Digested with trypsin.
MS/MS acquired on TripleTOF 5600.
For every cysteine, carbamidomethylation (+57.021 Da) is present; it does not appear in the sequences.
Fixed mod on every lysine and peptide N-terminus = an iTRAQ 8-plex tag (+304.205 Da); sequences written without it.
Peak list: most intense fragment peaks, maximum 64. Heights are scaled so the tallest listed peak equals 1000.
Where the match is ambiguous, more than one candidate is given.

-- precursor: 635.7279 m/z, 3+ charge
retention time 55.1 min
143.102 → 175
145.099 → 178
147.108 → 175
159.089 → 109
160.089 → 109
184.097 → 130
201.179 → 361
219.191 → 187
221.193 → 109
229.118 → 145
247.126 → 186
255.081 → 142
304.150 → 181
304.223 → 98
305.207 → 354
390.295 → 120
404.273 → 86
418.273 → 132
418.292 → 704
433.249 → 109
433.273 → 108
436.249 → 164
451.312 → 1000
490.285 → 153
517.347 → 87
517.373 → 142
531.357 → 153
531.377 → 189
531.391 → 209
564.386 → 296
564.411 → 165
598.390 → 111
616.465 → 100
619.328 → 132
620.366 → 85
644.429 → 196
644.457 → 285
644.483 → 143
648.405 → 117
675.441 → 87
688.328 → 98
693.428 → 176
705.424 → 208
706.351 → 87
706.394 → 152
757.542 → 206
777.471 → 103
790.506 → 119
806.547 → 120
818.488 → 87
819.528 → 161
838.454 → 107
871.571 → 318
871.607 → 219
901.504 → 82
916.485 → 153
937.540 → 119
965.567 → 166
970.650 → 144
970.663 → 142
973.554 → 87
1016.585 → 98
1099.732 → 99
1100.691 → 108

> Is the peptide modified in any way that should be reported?
No modifications to list.

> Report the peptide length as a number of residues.
The peptide has 11 residues.

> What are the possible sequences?
ILLLNVELELK - 0.99

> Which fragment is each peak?
- intact tag, 305.207
- a1+, 390.295
- b1+, 418.292
- y1+, 451.312
- b2+, 531.377
- y2+, 564.411
- a3+, 616.465
- b3+, 644.457
- y3-H2O+, 675.441
- y3+, 693.428
- b4+, 757.542
- y4+, 806.547
- b5+, 871.607
- b6+, 970.663
- y6-H2O+, 1016.585
- b7+, 1099.732